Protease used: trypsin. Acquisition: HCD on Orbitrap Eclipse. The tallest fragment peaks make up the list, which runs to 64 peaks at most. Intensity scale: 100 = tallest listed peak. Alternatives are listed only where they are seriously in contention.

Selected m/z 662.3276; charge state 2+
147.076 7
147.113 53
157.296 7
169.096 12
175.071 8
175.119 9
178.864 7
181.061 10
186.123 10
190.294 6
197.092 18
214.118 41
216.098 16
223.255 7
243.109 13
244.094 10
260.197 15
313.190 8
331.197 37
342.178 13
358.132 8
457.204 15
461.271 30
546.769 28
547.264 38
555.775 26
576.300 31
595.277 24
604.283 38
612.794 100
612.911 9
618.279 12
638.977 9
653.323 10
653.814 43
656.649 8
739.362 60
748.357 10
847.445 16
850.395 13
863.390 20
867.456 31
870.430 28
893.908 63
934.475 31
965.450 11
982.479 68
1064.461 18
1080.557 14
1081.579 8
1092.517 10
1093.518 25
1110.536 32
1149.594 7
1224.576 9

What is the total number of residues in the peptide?
The peptide has 11 residues.

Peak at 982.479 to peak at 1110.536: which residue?
A residue mass of 128.059, that of glutamine (Q), matches the observed gap of 128.057.

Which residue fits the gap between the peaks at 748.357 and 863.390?
gap=115.033; residue=aspartate (D); residue mass=115.027

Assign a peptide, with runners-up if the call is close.
VNQDKYDNSLK
Assignment confidence: 99%

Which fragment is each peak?
y10++ 612.794, y8 982.479, y6 739.362, y1 147.113, p-NH3++ 653.814, b2 214.118, y9-NH3++ 547.264, y10-NH3++ 604.283, y9 1110.536, y7 867.456, y5 576.300, y4 461.271, y9-H2O++ 546.769, y9++ 555.775, y9-NH3 1093.518, b7 863.390, b9 1064.461, b2-NH3 197.092, internal-QD-CO 216.098, b4 457.204, y2 260.197, b3 342.178, internal-NQ 243.109, y8-NH3 965.450, y9-H2O 1092.517, p-H2O++ 653.323, b6 748.357, internal-QD 244.094, a2 186.123, y10 1224.576